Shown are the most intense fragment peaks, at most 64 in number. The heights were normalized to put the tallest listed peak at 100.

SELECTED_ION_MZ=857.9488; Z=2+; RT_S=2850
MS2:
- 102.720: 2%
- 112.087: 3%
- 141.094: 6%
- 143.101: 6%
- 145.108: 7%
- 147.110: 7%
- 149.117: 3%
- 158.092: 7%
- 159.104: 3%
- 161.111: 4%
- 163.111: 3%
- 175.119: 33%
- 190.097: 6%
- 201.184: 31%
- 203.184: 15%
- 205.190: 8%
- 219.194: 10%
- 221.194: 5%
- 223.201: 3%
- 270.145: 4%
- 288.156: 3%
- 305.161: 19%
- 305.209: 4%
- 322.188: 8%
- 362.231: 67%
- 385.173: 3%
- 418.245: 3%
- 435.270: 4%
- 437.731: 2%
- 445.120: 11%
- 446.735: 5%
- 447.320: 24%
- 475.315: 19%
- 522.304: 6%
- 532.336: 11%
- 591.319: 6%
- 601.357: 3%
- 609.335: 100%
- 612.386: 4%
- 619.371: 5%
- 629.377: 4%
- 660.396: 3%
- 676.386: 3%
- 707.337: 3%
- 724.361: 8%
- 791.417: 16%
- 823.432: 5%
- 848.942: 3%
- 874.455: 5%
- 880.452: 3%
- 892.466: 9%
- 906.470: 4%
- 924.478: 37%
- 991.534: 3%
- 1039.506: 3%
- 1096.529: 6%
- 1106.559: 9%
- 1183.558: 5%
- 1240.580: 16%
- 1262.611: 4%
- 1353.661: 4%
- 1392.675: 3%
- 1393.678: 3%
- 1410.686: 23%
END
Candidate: [iTRAQ8plex]-GLGSGDTVDSSIFR
Estimated probability: 0.99
Mods: an iTRAQ 8-plex tag on the N-terminus | Chemical formula: C66[13C]7H119N20[15N]O26 | Monoisotopic mass: 1713.8840 Da | Precursor error: -0.6 ppm | From protein: Signal-induced proliferation-associated 1 like 3 (Sipa1l3, F1LYG2) | Position in protein: 283-296 | Precursor neutral mass: 1713.883 Da | Order not shown by the fragments: none
Identified fragments: 609.335 y5 | 362.231 b1 | 924.478 y8 | 175.119 y1 | 447.320 a2 | 475.315 b2 | 305.161 y2-NH3 | 791.417 b6 | 1240.580 y12 | 532.336 b3 | 892.466 b7 | 1106.559 b9 | 724.361 y6 | 322.188 y2 | 158.092 y1-NH3 | 591.319 y5-H2O | 1096.529 y10 | 522.304 y4 | 619.371 b4 | 1183.558 y11 | 874.455 b7-H2O | 823.432 y7 | 305.209 whole tag | 270.145 int. SSI-H2O | 1353.661 y13 | 906.470 y8-H2O | 435.270 y3 | 1262.611 b11-H2O | 418.245 y3-NH3 | 991.534 b8 | 848.942 precursor-H2O 2+ | 676.386 b5 | 1039.506 y9 | 601.357 b4-H2O | 288.156 int. SSI | 112.087 Imm-R-NH3 | 707.337 y6-NH3

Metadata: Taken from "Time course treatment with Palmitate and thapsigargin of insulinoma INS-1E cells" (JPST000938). The sample is from Rattus rattus. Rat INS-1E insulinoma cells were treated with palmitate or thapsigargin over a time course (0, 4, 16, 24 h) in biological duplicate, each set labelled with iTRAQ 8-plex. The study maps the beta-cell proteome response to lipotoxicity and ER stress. Sample details: material: INS-1E insulinoma cells; strain: INS-1E. Proteins were subjected to digestion with trypsin. The mass spectrometer used was LTQ Orbitrap Velos, with HCD as the fragmentation method.